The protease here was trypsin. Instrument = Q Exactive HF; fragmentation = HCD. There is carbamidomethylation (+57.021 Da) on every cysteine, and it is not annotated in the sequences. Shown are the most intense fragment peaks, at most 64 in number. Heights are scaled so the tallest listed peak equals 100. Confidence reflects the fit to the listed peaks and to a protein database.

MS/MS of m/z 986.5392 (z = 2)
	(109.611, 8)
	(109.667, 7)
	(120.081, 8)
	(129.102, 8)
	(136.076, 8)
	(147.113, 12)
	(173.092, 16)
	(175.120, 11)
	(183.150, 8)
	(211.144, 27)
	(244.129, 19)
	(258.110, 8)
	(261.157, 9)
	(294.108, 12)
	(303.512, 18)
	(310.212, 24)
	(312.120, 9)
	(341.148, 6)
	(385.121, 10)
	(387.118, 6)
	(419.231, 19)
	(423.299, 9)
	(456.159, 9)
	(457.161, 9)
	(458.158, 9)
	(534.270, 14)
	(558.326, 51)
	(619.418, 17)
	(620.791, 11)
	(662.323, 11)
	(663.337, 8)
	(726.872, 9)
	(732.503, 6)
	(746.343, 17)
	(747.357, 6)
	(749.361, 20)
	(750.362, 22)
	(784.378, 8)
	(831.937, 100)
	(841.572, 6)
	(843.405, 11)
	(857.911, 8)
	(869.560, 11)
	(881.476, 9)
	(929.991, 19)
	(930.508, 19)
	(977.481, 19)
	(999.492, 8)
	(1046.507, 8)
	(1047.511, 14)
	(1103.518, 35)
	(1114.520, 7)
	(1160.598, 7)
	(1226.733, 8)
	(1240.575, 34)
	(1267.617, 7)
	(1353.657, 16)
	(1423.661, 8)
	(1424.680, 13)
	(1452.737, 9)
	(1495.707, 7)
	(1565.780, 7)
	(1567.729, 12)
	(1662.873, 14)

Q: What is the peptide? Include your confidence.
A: IPVPIVLHGGSGVPDDMIR
Assignment confidence: 99%

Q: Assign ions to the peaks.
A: 175.120 is y1, 183.150 is a2, 211.144 is b2, 244.129 is internal SGV, 310.212 is b3, 423.299 is internal PIVL, 534.270 is y4, 619.418 is b6, 620.791 is y12^2, 726.872 is y14^2, 732.503 is b7, 746.343 is y6, 831.937 is y16^2, 841.572 is a8, 869.560 is b8, 881.476 is y17^2, 929.991 is y18^2, 1046.507 is y10, 1103.518 is y11, 1226.733 is b13, 1240.575 is y12, 1353.657 is y13, 1452.737 is y14, 1662.873 is y16

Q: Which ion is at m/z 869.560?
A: For m/z 869.560, the assignment is b8: the first 8 residues (IPVPIVLH), charge 1+.

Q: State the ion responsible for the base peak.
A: The m/z 831.937 peak is y16^2, meaning the last 16 residues (PIVLHGGSGVPDDMIR), charge 2+.

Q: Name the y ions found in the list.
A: y1, y4, y6, y10, y11, y12, y13, y14, y16, y17 and y18.

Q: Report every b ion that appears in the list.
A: b2, b3, b6, b7, b8 and b13.